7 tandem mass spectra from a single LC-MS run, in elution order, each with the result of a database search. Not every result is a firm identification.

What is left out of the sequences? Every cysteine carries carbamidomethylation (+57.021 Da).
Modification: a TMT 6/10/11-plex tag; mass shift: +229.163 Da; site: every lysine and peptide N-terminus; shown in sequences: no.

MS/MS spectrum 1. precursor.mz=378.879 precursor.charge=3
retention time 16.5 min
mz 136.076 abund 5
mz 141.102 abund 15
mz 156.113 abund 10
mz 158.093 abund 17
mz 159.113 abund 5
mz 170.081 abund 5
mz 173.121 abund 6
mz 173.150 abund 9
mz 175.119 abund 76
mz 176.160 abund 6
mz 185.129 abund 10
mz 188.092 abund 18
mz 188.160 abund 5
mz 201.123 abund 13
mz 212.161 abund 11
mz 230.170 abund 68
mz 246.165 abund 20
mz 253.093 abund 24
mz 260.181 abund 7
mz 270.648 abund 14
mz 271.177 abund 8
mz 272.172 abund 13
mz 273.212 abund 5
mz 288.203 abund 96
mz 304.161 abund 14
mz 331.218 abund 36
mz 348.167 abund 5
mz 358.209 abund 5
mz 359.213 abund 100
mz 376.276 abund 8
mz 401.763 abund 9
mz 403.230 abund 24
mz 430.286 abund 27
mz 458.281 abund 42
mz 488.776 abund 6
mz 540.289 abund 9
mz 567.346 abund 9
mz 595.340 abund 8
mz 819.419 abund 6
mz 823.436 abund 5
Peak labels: {"y1 +R": 175.119, "y2 +I": 288.203, "y3 +D": 403.230, "y4 +H": 540.289, "y4++": 270.648, "b1 +E": 359.213, "b2 +V": 458.281, "b3 +H": 595.340, "y1-NH3": 158.093, "y2-NH3": 271.177, "a1": 331.218, "a2": 430.286, "a3": 567.346, "int HD": 253.093, "cleaved tag": 230.170}
Best match: EVHHDIR
Certainty: confident, 99%
Formula: C46[13C]4H80N15[15N]O14 | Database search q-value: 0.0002 | Protein: Coxsackievirus and adenovirus receptor homolog (Cxadr, P97792) | Species: Mus musculus | Measured neutral mass: 1133.615 Da

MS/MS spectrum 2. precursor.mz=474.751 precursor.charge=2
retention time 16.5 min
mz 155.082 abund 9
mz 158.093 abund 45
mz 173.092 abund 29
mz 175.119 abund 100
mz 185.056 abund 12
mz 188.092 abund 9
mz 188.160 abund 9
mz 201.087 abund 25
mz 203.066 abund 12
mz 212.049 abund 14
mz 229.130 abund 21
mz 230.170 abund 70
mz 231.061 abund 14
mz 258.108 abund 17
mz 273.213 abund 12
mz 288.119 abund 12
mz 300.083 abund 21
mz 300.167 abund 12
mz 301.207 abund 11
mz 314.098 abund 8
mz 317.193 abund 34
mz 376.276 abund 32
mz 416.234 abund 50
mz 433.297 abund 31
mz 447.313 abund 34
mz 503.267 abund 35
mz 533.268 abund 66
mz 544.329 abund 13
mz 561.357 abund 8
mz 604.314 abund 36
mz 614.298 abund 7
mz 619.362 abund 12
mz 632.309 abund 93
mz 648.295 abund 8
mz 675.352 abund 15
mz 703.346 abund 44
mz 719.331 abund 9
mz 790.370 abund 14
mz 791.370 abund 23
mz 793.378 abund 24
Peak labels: {"y1 +R": 175.119, "y3 +AA": 317.193, "y5 +SE": 533.268, "y6 +D": 648.295, "b1 +A": 301.207, "b2 +D": 416.234, "b3 +S": 503.267, "b4 +E": 632.309, "b5 +A": 703.346, "y1-NH3": 158.093, "y2-NH3": 229.130, "y3-NH3": 300.167, "b4-H2O": 614.298, "a1": 273.213, "a4": 604.314, "a5": 675.352, "int EA-CO": 173.092, "int DS-H2O": 185.056, "int EA": 201.087, "int DS": 203.066, "int SEA": 288.119, "cleaved tag": 230.170}
Best match: ADSEAAR
Certainty: confident, 99%
Formula: C35[13C]4H66N11[15N]O15 | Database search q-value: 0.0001 | Protein: Starch-binding domain-containing protein 1 (Stbd1, Q8C7E7) | Species: Mus musculus | Measured neutral mass: 947.487 Da

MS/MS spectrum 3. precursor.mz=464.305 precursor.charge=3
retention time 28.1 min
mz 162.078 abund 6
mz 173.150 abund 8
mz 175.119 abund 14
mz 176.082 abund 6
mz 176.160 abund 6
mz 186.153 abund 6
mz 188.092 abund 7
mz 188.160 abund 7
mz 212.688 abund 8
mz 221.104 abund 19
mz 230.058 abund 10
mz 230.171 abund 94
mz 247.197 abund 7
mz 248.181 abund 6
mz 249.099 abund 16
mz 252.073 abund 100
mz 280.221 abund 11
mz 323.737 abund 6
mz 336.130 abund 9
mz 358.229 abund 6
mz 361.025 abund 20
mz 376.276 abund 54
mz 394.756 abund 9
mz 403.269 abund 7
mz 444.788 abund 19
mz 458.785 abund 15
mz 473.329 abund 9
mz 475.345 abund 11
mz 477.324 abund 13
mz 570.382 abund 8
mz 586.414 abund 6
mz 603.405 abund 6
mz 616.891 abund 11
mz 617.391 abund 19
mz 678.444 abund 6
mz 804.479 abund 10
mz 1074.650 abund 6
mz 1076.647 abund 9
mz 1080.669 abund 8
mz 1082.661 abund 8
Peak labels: {"y1 +K": 376.276, "y4 +VGA": 603.405, "b3++ +SKN": 394.756, "cleaved tag": 230.171}
Best match: SKNVGAK
Certainty: tentative, 50%
Runners-up: KGVSGQK (doubtful, 5%)
The fragments do not clearly separate these candidates.
Measured neutral mass: 1389.893 Da

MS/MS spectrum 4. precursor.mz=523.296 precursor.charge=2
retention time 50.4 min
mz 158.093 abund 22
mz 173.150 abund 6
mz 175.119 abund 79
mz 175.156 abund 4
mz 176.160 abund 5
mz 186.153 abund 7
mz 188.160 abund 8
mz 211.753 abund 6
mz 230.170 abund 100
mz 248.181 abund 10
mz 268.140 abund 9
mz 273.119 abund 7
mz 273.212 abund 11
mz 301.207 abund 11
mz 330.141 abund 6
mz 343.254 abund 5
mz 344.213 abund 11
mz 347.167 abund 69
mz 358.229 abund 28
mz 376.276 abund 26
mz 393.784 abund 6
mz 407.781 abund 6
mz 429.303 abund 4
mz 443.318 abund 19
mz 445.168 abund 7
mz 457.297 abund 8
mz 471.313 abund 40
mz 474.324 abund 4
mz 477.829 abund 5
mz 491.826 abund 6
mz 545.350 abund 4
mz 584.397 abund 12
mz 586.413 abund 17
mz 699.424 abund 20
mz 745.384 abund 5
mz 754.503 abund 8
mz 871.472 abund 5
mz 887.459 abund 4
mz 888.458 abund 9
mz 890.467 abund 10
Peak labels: {"y1 +R": 175.119, "y3 +GD": 347.167, "y7": 745.384, "b1 +A": 301.207, "b2 +G": 358.229, "b3 +L": 471.313, "b4 +L": 584.397, "b5 +D": 699.424, "b7 +GD": 871.472, "y1-NH3": 158.093, "y2-NH3": 273.119, "y3-NH3": 330.141, "y4-NH3": 445.168, "a1": 273.212, "a3": 443.318, "cleaved tag": 230.170}
Best match: AGLLDGDR
Certainty: confident, 99%
Formula: C41[13C]4H77N12[15N]O15 | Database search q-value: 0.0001 | Protein: Na(+)/H(+) exchange regulatory cofactor NHE-RF3 (Pdzk1, Q9JIL4) | Species: Mus musculus | Measured neutral mass: 1044.577 Da

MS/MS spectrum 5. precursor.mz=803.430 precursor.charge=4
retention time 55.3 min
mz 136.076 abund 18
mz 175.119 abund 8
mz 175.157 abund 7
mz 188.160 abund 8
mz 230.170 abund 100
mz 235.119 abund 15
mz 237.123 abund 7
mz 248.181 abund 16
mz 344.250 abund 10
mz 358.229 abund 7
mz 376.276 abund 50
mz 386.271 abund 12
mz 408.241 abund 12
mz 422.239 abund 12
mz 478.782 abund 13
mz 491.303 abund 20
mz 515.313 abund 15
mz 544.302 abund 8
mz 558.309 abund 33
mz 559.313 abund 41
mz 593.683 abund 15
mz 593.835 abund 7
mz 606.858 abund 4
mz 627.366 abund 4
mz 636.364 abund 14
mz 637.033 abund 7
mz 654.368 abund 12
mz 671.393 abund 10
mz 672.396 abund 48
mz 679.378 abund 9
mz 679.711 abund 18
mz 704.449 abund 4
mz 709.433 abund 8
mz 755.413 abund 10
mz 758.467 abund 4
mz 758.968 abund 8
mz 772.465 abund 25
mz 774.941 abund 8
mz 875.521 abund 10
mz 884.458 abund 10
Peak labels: {"y1 +K": 376.276, "y2 +D": 491.303, "y3 +Y": 654.368, "y4 +T": 755.413, "y5 +E": 884.458, "b1 +R": 386.271, "b5++": 422.239, "b6++ +I": 478.782, "b7++ +M": 544.302, "b8++ +V": 593.835, "b9++ +K": 772.465, "b9+++": 515.313, "b12+++ +PHE": 636.364, "b13+++ +E": 679.378, "Imm-Y": 136.076, "cleaved tag": 230.170, "b13+++ 13C": 679.711}
Best match: RPTCVIMVKPHEEYQETYDK
Certainty: confident, 99%
Formula: C134[13C]12H231N32[15N]3O41S2 | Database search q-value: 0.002 | Protein: H/ACA ribonucleoprotein complex subunit 2 (Nhp2, Q9CRB2) | Species: Mus musculus | Measured neutral mass: 3209.691 Da

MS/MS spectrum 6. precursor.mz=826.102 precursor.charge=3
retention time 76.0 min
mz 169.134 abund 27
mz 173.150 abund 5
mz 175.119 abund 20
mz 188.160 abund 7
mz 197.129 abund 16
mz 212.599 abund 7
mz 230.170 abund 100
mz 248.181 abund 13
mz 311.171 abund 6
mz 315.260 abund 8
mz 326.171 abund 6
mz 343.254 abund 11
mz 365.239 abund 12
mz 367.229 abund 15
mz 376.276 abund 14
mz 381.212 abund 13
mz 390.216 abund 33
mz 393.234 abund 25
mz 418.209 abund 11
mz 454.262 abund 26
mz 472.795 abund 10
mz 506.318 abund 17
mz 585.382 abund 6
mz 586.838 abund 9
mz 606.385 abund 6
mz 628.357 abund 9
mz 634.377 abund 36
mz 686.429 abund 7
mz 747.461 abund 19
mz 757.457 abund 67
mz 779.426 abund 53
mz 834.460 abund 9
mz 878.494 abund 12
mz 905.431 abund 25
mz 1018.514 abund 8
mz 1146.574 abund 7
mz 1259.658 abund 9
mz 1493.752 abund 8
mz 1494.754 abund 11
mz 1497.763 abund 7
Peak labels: {"y1 +R": 175.119, "y7": 757.457, "b1 +H": 367.229, "b2 +S": 454.262, "b5 +PLD": 779.426, "b5++": 390.216, "b6 +V": 878.494, "b5-H2O++": 381.212, "int PLD": 326.171, "cleaved tag": 230.170}
Best match: HSPLDVPVAGDGTEDPSLTALR
Certainty: fairly confident, 90%
Formula: C104[13C]4H175N28[15N]O37 | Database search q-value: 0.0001 | Protein: Palmdelphin (Palmd, Q9JHU2) | Species: Mus musculus | Measured neutral mass: 2475.284 Da

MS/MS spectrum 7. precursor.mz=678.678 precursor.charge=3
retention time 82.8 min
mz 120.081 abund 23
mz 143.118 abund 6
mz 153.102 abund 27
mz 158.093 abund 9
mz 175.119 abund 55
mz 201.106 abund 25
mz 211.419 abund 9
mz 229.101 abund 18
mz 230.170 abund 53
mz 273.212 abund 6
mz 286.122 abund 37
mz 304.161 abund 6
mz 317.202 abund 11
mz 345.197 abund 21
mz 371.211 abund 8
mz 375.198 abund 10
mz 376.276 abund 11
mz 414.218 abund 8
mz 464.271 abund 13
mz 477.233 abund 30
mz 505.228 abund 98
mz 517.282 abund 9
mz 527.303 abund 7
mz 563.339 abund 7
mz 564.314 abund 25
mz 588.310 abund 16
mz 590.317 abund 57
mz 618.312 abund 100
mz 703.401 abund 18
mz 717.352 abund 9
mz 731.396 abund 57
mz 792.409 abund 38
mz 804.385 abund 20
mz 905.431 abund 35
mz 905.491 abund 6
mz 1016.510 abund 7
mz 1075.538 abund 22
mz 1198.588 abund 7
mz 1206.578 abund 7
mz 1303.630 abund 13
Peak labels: {"y1 +R": 175.119, "y2 +E": 304.161, "y3 +A": 375.198, "y5 +NV": 588.310, "y6 +E": 717.352, "y7 +S": 804.385, "y8 +T": 905.431, "y10 +GI": 1075.538, "y11 +M": 1206.578, "y12 +P": 1303.630, "b1 +D": 345.197, "b2 +C": 505.228, "b3 +L": 618.312, "b4 +I": 731.396, "b7 +PMG": 1016.510, "y1-NH3": 158.093, "a1": 317.202, "a2": 477.233, "a3": 590.317, "a4": 703.401, "int PM-CO": 201.106, "int PM": 229.101, "int PMG": 286.122, "cleaved tag": 230.170}
Best match: DCLIPMGITSENVAER
Certainty: confident, 99%
Formula: C82[13C]4H145N22[15N]O29S2 | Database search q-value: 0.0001 | Protein: 3-ketoacyl-CoA thiolase B, peroxisomal (Acaa1b, Q8VCH0) | Species: Mus musculus | Measured neutral mass: 2033.012 Da

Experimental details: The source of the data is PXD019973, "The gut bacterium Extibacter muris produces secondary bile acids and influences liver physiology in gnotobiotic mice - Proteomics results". The origin of the sample is Mus musculus. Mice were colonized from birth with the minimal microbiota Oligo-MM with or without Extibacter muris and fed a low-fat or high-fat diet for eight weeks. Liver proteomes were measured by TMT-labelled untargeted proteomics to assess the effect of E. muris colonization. Liver lysed in urea/CHAPS buffer, desalted, TMT-10-plex labelled; nano-UPLC (C18, 150 min gradient) on Q Exactive HF; search against mouse UniProt in ProteomeDiscoverer 2.2. Conditions of this sample: material: liver. Protease: trypsin. Acquired on Q Exactive HF.